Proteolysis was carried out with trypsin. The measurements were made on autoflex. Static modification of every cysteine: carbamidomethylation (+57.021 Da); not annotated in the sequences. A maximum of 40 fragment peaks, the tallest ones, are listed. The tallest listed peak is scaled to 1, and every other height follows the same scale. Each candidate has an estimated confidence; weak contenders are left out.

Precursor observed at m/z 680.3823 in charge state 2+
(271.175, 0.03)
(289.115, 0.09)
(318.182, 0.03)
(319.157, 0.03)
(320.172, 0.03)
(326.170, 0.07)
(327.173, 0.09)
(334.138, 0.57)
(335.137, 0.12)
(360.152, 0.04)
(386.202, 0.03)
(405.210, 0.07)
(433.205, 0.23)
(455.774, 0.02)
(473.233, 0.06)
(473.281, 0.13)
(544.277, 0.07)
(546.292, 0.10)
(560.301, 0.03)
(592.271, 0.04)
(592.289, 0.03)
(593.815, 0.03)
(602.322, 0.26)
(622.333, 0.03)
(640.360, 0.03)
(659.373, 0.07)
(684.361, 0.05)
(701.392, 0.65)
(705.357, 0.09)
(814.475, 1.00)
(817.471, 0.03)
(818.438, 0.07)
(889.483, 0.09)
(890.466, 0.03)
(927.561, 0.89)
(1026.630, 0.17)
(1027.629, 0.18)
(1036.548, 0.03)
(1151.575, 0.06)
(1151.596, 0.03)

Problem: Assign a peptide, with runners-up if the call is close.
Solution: DAFVILVENALR
Assignment confidence: very strong, 99%
Runners-up: nothing close

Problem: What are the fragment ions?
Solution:
y7	814.475
y8	927.561
y6	701.392
b3	334.138
y5	602.322
b4	433.205
y9 13C	1027.629
y9	1026.630
y4	473.281
b5	546.292
b6	659.373
a4	405.210
y6-NH3	684.361
y2-NH3	271.175
int AFV	318.182
y8-NH3++	455.774

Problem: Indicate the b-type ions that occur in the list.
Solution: b3, b4, b5 and b6.

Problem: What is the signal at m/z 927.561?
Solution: m/z 927.561 is assigned as y8, that is, the last 8 residues (ILVENALR), charge 1+.

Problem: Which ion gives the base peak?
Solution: The signal at m/z 814.475 is annotated y7: the last 7 residues (LVENALR), charge 1+.